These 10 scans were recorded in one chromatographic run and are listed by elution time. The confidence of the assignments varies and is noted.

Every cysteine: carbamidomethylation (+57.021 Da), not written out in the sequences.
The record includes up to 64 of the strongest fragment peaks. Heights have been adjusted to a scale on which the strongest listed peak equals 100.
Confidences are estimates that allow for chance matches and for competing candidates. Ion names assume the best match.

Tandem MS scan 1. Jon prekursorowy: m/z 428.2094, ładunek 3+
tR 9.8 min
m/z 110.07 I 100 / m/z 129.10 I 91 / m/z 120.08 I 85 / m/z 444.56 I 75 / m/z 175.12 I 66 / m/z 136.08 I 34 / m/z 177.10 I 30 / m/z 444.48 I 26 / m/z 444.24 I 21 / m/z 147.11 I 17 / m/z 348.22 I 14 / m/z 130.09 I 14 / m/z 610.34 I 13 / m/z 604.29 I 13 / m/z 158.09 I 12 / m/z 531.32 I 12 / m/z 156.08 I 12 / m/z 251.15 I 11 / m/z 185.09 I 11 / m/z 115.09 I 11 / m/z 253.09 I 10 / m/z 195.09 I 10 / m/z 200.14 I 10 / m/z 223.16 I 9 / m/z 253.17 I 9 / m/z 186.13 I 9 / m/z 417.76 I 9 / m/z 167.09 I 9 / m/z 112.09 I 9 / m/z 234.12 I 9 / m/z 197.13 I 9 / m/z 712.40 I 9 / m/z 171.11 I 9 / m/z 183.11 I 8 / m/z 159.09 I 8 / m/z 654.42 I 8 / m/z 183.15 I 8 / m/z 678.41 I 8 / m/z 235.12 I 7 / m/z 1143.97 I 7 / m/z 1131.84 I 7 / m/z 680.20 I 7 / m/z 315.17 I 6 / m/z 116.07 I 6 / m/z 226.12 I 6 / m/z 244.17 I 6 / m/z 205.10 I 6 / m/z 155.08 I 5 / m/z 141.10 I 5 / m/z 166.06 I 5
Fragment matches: none made
Best candidate: no peptide assigned

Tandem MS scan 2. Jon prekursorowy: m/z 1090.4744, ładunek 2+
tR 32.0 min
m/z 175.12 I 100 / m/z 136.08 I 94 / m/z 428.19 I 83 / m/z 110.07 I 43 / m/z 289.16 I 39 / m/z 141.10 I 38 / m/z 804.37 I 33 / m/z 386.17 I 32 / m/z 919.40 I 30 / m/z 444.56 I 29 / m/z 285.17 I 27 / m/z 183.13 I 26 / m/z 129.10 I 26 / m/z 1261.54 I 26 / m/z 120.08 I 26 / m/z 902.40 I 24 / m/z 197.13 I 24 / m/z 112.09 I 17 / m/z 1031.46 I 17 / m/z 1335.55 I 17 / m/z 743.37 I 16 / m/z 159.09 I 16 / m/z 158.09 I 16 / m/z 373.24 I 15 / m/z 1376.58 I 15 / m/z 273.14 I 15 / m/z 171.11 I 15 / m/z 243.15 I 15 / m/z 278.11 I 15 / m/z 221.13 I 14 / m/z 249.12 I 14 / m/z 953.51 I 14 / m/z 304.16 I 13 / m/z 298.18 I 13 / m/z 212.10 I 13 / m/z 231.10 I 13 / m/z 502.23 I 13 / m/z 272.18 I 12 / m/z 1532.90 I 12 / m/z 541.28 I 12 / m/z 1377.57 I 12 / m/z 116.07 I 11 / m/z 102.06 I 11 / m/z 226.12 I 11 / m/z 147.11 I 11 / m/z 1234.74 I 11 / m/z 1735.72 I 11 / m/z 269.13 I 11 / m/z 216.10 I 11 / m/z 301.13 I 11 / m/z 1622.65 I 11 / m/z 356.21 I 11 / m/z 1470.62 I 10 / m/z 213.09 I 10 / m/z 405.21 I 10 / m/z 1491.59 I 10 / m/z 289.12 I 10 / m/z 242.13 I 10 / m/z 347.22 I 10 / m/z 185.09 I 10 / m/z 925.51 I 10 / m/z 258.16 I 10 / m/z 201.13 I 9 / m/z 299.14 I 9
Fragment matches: none made
Best candidate: none found

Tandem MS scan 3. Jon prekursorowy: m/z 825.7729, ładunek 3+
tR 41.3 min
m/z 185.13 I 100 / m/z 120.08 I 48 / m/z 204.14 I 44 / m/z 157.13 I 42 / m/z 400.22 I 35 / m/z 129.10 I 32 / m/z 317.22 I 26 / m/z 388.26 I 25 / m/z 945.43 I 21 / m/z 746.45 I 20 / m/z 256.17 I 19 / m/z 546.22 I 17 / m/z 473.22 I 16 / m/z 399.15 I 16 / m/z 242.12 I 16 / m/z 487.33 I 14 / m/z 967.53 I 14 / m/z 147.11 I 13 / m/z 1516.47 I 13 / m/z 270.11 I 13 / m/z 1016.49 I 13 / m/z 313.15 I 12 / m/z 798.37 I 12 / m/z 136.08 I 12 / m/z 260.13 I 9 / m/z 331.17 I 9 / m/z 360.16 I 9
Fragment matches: none made
Best candidate: no confident match

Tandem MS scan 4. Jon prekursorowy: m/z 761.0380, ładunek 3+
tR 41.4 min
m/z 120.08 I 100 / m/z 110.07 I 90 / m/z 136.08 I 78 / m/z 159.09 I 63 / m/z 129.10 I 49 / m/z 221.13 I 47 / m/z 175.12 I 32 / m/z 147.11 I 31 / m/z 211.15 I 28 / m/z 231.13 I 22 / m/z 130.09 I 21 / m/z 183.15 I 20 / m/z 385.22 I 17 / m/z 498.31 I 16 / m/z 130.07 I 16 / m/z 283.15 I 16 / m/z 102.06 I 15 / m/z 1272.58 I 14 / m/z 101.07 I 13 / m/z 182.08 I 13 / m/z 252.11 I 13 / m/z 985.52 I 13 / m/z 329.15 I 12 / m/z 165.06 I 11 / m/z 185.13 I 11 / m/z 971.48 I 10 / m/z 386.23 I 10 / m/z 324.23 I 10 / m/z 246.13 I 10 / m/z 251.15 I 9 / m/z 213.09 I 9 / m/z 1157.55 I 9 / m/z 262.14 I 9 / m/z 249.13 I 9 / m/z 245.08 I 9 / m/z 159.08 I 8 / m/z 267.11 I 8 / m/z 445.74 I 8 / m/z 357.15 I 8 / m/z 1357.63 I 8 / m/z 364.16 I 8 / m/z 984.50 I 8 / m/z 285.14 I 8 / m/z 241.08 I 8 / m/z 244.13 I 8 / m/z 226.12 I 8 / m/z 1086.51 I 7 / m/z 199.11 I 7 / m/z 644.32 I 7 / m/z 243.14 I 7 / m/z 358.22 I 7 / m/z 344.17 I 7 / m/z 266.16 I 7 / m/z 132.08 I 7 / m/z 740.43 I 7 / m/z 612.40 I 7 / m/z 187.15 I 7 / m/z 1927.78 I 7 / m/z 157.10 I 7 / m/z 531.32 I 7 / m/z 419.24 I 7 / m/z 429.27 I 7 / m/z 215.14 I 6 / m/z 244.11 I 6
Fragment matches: none made
Best candidate: no peptide assigned

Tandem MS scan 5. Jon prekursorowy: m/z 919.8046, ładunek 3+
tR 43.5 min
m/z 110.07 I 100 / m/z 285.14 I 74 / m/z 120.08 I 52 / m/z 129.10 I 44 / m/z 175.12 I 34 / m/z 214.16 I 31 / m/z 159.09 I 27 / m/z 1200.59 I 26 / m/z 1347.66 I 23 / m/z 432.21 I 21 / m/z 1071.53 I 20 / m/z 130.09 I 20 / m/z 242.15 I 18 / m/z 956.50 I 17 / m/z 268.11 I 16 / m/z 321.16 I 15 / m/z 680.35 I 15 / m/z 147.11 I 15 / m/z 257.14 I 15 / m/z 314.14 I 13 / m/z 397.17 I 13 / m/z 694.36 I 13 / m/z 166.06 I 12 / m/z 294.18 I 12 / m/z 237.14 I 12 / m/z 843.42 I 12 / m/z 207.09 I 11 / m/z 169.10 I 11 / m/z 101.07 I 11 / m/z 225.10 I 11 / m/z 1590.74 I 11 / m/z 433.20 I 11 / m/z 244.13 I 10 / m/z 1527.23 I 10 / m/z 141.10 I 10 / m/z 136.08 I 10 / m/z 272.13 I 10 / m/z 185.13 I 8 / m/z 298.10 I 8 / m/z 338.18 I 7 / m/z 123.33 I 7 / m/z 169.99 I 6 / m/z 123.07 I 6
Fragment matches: none made
Best candidate: none found

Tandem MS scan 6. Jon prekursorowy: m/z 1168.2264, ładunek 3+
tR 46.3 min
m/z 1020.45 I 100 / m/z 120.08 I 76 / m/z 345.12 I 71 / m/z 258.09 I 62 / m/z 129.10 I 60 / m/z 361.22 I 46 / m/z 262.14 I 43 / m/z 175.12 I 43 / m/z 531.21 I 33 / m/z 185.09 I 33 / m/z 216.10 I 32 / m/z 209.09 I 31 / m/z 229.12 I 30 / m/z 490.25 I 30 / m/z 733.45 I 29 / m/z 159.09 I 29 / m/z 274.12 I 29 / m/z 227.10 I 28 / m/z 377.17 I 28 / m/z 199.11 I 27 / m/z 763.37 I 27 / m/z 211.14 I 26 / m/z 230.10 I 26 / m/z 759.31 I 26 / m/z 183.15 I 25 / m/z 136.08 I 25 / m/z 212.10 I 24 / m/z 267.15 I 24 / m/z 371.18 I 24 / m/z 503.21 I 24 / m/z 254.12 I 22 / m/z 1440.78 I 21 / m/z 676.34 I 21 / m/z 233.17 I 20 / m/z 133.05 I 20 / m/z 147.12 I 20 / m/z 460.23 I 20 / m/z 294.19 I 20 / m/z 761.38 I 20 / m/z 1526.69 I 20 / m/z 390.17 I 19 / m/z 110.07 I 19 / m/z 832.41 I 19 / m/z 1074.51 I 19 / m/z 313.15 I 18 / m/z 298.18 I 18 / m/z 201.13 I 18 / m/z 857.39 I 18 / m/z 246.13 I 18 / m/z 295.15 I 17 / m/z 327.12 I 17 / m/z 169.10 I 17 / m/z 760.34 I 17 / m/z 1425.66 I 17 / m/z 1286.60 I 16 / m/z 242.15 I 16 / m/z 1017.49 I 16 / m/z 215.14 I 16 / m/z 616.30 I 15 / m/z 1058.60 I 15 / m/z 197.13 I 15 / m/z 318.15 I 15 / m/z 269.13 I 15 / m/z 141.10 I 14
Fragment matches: none made
Best candidate: no confident match

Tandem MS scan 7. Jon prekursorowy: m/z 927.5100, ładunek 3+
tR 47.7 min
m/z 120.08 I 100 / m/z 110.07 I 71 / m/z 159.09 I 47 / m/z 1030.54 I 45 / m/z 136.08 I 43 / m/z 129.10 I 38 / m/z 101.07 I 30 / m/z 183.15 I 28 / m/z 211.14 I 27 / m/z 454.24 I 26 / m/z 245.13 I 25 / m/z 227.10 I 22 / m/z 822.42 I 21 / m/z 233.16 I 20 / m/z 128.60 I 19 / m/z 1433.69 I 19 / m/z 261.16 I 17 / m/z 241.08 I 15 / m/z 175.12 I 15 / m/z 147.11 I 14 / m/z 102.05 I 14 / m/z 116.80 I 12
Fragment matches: none made
Best candidate: unassigned

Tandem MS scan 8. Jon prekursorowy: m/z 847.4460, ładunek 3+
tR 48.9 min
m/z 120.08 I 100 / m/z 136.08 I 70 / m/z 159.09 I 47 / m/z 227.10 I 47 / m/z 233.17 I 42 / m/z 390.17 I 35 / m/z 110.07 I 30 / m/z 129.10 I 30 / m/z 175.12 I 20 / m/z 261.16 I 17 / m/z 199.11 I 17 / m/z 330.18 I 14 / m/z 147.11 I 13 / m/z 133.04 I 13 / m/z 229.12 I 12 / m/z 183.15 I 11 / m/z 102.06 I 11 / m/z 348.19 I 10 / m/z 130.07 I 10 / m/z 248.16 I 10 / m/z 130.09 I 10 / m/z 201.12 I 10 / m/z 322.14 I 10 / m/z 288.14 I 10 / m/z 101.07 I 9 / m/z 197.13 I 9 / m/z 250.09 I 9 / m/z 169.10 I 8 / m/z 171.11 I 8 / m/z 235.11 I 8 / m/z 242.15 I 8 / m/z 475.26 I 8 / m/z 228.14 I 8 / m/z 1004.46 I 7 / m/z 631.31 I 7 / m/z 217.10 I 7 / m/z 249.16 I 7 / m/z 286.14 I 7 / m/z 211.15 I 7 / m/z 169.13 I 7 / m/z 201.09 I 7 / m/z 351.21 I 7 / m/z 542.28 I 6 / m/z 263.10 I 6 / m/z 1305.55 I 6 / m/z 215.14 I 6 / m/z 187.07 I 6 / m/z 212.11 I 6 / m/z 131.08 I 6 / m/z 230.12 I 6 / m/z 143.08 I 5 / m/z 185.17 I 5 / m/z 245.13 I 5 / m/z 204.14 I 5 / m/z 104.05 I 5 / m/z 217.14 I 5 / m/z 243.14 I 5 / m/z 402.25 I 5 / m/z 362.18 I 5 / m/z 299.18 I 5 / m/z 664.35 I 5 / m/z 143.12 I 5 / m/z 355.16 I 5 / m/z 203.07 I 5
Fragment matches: none made
Best candidate: unassigned

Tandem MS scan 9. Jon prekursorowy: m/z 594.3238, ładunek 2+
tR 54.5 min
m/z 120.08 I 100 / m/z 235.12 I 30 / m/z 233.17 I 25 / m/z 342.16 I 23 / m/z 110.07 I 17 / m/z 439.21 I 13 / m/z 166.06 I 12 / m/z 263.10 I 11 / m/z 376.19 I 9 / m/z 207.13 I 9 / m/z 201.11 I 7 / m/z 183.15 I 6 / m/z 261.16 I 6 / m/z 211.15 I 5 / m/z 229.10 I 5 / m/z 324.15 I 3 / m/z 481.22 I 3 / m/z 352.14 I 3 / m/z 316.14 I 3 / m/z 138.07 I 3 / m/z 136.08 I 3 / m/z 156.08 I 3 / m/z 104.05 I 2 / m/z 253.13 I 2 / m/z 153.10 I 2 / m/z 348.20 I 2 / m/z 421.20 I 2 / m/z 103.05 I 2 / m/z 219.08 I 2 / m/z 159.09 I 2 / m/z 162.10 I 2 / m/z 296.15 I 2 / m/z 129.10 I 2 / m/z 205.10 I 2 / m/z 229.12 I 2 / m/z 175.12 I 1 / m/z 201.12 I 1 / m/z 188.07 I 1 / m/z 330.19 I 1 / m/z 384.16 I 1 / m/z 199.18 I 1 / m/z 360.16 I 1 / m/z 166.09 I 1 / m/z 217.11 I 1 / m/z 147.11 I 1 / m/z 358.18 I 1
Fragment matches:
m/z 205.10: y1
m/z 342.16: y2
m/z 439.21: y3
m/z 261.16: b2
m/z 376.19: b3
m/z 324.15: y2-H2O
m/z 421.20: y3-H2O
m/z 358.18: b3-H2O
m/z 233.17: a2
m/z 183.15: internal LP-CO
m/z 201.12: internal LD-CO
m/z 207.13: internal PH-CO
m/z 211.15: internal LP
m/z 229.12: internal LD
m/z 235.12: internal PH
m/z 263.10: internal DF
m/z 348.20: internal LPH
m/z 110.07: H immonium
m/z 120.08: F immonium
m/z 159.09: W immonium
Best candidate: FLDFILPHW, 0.55

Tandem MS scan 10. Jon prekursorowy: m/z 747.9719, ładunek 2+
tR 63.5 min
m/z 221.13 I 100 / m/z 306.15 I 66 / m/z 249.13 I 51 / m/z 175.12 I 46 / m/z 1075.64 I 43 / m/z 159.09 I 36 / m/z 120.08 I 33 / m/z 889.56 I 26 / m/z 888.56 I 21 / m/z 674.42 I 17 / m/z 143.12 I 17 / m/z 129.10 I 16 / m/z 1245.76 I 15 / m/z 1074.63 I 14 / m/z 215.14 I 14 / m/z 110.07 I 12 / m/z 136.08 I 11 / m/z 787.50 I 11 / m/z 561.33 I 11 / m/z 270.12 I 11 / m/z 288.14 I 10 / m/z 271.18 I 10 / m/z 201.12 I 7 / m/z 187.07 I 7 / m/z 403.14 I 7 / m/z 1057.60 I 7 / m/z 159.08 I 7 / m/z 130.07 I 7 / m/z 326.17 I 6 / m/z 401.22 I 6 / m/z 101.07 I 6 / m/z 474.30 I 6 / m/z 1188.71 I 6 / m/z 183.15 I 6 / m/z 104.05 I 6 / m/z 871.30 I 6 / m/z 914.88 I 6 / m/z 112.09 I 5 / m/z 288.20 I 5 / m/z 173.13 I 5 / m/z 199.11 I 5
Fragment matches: none made
Best candidate: not identified

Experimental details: Species in the dataset: Rattus norvegicus and Clonorchis sinensis. Recorded for this sample: time: adult stage. Digestion enzyme: trypsin. Recorded on LTQ Orbitrap Elite.